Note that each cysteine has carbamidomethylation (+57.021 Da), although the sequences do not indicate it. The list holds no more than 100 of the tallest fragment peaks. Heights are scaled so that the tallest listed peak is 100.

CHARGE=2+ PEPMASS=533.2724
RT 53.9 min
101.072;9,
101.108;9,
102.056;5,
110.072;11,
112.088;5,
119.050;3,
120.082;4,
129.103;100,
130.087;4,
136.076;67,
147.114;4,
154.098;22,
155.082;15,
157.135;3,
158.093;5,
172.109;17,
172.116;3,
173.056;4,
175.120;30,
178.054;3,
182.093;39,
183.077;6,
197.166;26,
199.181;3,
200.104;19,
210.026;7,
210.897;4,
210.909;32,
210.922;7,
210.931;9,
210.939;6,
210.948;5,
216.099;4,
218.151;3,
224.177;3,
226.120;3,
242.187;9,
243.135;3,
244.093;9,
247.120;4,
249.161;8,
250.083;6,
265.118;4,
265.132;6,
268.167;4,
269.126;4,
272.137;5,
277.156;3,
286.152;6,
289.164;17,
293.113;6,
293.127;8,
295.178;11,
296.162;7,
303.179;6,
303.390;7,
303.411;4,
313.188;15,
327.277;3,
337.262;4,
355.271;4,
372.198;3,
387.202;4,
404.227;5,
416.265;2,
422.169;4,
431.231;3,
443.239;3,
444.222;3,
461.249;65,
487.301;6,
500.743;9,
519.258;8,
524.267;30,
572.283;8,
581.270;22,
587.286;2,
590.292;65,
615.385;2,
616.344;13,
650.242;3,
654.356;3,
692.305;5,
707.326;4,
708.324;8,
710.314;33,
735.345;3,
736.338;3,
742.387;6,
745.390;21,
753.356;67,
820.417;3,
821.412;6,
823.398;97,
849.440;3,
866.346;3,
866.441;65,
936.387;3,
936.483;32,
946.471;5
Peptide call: QALYEGTQR, almost certain
Formula: C45H72N14O16
Precursor error: +4.9 ppm
Bond coverage: 7 of 8
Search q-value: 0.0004
Protein: Cytochrome c oxidase assembly protein COX20, mitochondrial (l(3)87Df, Q9VG00)
Protein positions: 93-101
Observed mass: 1064.530 Da
Order taken from the database: Q1-A2
Explained peaks: 175.12 y1, 303.18 y2, 404.23 y3, 461.25 y4, 590.29 y5, 753.36 y6, 866.44 y7, 200.10 b2, 313.19 b3, 158.09 y1-NH3, 286.15 y2-NH3, 387.20 y3-NH3, 443.24 y4-H2O, 444.22 y4-NH3, 572.28 y5-H2O, 735.35 y6-H2O, 182.09 b2-H2O, 183.08 b2-NH3, 295.18 b3-H2O, 296.16 b3-NH3, 587.29 b5-H2O, 101.07 a1, 172.11 a2, 524.27 precursor-H2O++, 249.16 internal-LY-CO, 265.12 internal-YE-CO, 277.16 internal-LY, 293.11 internal-YE, 102.06 immonium E, 112.09 immonium R-NH3, 136.08 immonium Y
Likely co-fragmented peptide: KIIEYENR (2+), giving 242.19 b2, 289.16 y2, 355.27 b3, 581.27 y4, 710.31 y5, 823.40 y6, 936.48 y7

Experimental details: Sample source (organism): Drosophila melanogaster. The protease used was trypsin. Peptides were fragmented with HCD.